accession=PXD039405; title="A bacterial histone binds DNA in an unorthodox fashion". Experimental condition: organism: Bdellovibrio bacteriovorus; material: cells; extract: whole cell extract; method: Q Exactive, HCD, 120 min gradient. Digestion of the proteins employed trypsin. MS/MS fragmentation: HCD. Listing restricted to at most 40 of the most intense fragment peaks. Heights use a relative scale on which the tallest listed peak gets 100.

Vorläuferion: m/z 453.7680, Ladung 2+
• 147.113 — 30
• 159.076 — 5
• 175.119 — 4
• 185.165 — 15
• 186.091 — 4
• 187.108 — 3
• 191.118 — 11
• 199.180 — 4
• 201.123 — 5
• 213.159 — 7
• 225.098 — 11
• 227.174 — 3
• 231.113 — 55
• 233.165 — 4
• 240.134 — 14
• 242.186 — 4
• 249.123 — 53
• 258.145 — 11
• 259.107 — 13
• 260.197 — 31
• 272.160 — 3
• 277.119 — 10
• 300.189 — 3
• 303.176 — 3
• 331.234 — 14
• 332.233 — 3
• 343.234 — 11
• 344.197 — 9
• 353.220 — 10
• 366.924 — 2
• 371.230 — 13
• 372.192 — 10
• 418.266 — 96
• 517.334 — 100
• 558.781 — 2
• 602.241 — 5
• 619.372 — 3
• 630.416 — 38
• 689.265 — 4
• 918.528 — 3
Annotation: 147.113 is y1 +K | 260.197 is y2 +L | 331.234 is y3 +A | 418.266 is y4 +S | 517.334 is y5 +V | 630.416 is y6 +I | 277.119 is b2 +EF | 242.186 is y2-H2O | 201.123 is y4-NH3++ | 259.107 is b2-H2O | 372.192 is b3-H2O | 249.123 is a2 | 159.076 is int(SA) | 185.165 is int(IV-CO) | 187.108 is int(VS) | 213.159 is int(IV) | 240.134 is int(VSA-H2O) | 258.145 is int(VSA) | 272.160 is int(SAL) | 300.189 is int(IVS) | 371.230 is int(IVSA)
Peptide: EFIVSALK (prob. 0.99)
Modifications: none
Chemical formula: C43H71N9O12
Theoretical neutral mass: 905.5222 Da
Bond coverage: 6 of 7
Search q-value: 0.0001
Protein match: Two-component system response regulator (B9G79_11315, A0A1Z3N9F3)
Species: Bdellovibrio bacteriovorus